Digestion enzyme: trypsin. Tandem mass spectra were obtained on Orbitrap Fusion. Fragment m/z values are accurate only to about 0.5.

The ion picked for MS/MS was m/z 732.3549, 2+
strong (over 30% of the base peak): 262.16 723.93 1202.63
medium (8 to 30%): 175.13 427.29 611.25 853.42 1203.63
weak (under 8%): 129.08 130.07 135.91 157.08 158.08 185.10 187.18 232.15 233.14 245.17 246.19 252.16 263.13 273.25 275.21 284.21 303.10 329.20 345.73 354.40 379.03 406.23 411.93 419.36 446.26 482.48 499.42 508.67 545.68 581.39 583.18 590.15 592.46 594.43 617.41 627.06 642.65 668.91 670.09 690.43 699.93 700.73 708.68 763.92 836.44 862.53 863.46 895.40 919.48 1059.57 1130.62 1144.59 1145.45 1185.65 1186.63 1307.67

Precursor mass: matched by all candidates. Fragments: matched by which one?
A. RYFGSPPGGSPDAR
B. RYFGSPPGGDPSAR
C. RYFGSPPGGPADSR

Option: C; peptide: RYFGSPPGGPADSR.

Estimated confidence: 0.99
What each peak is: 129.08 (a1), 157.08 (y1-H2O), 175.13 (y1), 245.17 (y2-NH3), 262.16 (y2), 303.10 (b2-NH3), 427.29 (y9++), 594.43 (b5-NH3), 611.25 (b5), 690.43 (b6-H2O), 836.44 (y9-NH3), 853.42 (y9), 862.53 (b8), 863.46 (b8 iso1), 919.48 (b9), 1059.57 (a11), 1144.59 (y12), 1145.45 (y12 iso1), 1202.63 (b12), 1203.63 (b12 iso1), 1307.67 (y13)